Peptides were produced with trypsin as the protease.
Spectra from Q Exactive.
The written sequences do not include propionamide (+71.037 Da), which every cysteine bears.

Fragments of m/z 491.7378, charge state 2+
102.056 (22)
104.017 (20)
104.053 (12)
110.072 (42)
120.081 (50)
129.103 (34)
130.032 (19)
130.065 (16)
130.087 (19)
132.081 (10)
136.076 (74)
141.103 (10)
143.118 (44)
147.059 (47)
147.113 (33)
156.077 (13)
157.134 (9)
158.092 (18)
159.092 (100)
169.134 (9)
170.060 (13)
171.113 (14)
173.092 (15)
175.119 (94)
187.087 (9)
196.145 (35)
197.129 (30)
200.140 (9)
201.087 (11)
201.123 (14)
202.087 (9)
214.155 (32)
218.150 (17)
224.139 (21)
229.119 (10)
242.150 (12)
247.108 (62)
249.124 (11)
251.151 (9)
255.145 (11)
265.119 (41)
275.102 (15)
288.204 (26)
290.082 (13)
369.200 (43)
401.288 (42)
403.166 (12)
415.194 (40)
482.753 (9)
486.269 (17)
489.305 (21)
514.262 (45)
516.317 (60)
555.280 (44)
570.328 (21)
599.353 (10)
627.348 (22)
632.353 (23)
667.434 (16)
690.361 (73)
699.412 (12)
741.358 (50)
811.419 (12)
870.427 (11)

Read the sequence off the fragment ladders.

Since the precursor at m/z 491.7378 has charge 2+, its neutral mass is 981.461 Da.

y ladder as read from the C-terminus, with water plus a proton (19.018) as the base:
y1 175.119: +156.101 = R
y2 288.204: +113.085 = L/I
y3 401.288: +113.084 = L/I
y4 516.317: +115.029 = D
y5 690.361: +174.044 = C(+71.04)
The last y ion falls 292.11 short of MH+, which corresponds to a gap, perhaps E + Y

Together the steps give <gap 292.11>CDLLR, with each open stretch written as its mass. L = Leu or Ile.

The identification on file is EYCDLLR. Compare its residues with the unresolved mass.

- EY: calculated 292.106, observed 292.11
The peptide's calculated mass is 981.459 Da.

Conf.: strong, 95%
Assignments: a1 at 102.06, immonium Y at 136.08, y1-NH3 at 158.09, y1 at 175.12, a2 at 265.12, b2-H2O at 275.10, y2 at 288.20, y3 at 401.29, internal CDL at 403.17, y4 at 516.32, y5 at 690.36
Probably mixed in: REEVIENLGTIAK/3 at m/z 491.28, with y1 at 147.11, y2 at 218.15, b3 at 415.19, y5 at 489.31, b4 at 514.26, b5 at 627.35, b7 at 870.43